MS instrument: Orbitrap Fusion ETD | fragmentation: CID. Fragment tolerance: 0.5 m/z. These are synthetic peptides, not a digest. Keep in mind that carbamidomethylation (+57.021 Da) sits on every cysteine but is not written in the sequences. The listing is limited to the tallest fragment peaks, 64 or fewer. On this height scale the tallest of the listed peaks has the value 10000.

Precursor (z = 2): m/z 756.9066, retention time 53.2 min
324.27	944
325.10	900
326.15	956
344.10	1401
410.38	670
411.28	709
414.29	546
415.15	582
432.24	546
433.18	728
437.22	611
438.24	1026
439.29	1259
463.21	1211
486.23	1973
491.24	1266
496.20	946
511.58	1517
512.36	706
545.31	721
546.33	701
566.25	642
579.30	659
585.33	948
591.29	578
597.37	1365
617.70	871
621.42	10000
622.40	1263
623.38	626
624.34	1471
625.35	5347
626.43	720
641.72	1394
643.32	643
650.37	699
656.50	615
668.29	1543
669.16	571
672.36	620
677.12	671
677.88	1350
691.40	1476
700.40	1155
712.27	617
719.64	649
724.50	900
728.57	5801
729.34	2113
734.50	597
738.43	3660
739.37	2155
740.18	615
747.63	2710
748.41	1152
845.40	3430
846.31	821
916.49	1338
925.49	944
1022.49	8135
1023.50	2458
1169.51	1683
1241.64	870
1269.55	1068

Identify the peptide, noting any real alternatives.
- MVIFPPGFQHNLL, 0.99

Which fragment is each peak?
ion	m/z
y_4	496.20
y_5	624.34
y_8	925.49
y_9	1022.49
y_10	1169.51
y_10++	585.33
y_11++	641.72
b_3	344.10
b_4	491.24
b_3-H2O	326.15
a_4 or y_8++	463.21
y_12++ or b_12++	691.40
y_9 M+1	1023.50

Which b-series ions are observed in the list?
b3 and b4.

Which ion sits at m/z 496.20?
The peak at m/z 496.20 is y_4: the last 4 residues (HNLL), charge 1+.

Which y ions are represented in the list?
y4, y5, y8, y9, y10 and y11.